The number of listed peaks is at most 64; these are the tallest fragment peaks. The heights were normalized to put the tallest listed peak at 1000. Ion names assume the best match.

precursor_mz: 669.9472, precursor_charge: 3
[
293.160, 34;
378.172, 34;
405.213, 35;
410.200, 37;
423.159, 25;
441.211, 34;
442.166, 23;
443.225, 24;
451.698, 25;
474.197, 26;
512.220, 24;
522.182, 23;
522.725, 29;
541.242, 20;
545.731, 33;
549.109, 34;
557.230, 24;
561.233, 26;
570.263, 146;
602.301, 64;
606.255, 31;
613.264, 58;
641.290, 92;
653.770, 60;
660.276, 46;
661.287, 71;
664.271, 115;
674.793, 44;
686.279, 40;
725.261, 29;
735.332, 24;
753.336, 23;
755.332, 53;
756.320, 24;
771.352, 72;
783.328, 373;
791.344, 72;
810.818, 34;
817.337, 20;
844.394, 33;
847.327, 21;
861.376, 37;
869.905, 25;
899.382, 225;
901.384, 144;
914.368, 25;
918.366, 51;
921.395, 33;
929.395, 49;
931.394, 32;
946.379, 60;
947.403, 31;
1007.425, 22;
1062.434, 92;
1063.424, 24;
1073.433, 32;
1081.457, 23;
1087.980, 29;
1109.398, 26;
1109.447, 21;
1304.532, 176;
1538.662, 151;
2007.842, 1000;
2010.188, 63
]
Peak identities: 570.263 [y4]; 641.290 [y5 +A]; 899.382 [y7 +EE]; 1062.434 [y8 +Y]; 613.264 [y9^2+ +Y]; 791.344 [y12^2+ +NEL]; 783.328 [b7]; 946.379 [b8 +Y]; 1109.447 [b9 +Y]; 522.725 [y8-H2O^2+]; 661.287 [y10-NH3^2+]; 755.332 [a7]; 1081.457 [a9]; 664.271 [precursor-NH3^3+]
Suggested sequence: DSSHNELYYEEAEHER
Reliability: 90%
Chemical formula: C84H118N24O34
Explained intensity: 32%
Bonds covered: 6 of 15
Organism: Mus musculus
Precursor neutral mass: 2006.820 Da
Residues the ladder does not order: D1-H4, N5-L7, E13-R16

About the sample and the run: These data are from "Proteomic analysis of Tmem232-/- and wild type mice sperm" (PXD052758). The biological material was derived from Mus musculus. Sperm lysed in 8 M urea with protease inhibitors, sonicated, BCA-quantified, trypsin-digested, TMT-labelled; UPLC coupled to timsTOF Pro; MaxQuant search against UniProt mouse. Sample details: material: sperm from caudal epididymis; time: 8 weeks old; multiplexed genotypes: Tmem232 knockout and wild type. For digestion, trypsin was used. Data acquired on timsTOF Pro. Multiply charged fragments may be listed at their singly charged m/z, since the data were charge-deconvoluted.